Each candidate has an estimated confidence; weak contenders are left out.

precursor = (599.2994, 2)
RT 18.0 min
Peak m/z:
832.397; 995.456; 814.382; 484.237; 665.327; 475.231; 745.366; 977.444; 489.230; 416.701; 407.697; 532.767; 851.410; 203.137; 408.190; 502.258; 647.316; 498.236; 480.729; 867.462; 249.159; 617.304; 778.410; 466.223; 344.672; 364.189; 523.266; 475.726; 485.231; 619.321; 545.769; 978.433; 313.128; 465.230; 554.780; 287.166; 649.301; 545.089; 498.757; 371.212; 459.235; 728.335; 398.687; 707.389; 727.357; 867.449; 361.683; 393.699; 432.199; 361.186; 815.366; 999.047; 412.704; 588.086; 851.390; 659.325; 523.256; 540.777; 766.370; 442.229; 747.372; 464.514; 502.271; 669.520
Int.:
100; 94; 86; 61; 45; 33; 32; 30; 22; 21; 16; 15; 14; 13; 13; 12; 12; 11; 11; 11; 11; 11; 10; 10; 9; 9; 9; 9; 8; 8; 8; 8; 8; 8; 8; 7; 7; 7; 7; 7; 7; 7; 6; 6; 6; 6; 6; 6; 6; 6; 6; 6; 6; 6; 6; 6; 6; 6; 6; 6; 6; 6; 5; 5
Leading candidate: GSWKTGQSYLA [very strong]
Modified residues: none | Monoisotopic mass: 1196.5826 Da | Intensity explained: 54% | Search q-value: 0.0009 | Precursor neutral mass: 1196.584 Da | Residues whose order the peaks leave open: G1-W3, T5-G6
Fragment ions: {"203.14": "y2", "313.13": "b3-H2O", "364.19": "internal SYL", "407.70": "b8-H2O²⁺", "408.19": "b8-NH3²⁺", "416.70": "b8²⁺", "459.24": "b4", "489.23": "b9-H2O²⁺", "498.24": "b9²⁺", "545.77": "b10-H2O²⁺", "554.78": "b10²⁺", "617.30": "b6", "727.36": "b7-H2O", "728.34": "b7-NH3", "745.37": "b7", "814.38": "b8-H2O", "815.37": "b8-NH3", "832.40": "b8", "867.46": "y8", "977.44": "b9-H2O", "978.43": "b9-NH3", "995.46": "b9"}

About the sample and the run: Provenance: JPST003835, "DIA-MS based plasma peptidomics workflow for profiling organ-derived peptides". The sample was obtained from Mus musculus. Experimental condition: material: kidney; extract: endogenous peptide extract. The experiment did not involve protease digestion of the sample. The instrument was timsTOF HT.